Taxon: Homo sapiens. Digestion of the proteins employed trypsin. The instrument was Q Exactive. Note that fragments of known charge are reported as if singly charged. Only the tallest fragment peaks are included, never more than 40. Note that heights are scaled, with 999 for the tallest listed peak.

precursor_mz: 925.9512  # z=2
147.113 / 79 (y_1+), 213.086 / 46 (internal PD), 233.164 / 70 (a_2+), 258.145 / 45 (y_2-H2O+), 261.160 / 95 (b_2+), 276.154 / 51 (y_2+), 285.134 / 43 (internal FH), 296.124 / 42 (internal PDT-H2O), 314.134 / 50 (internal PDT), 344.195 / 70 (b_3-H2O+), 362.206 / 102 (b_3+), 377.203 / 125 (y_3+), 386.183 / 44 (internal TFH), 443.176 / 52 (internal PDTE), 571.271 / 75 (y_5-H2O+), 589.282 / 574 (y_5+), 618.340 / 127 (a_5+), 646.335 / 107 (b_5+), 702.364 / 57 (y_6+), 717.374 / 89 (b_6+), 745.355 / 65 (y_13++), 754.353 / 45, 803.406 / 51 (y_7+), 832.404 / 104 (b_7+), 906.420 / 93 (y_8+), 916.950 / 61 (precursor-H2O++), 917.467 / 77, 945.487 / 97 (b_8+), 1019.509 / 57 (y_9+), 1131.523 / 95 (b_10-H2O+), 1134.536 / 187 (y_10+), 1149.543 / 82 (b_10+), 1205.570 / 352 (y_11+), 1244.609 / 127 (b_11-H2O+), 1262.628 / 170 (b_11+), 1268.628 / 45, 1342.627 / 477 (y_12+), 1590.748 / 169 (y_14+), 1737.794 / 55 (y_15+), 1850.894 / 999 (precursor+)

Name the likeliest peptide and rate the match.
- LFTFHADICTLPDTEK (very high, 99%)

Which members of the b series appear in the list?
b2, b3, b5, b6, b7, b8, b10 and b11.

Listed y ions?
y1, y2, y3, y5, y6, y7, y8, y9, y10, y11, y12, y13, y14 and y15.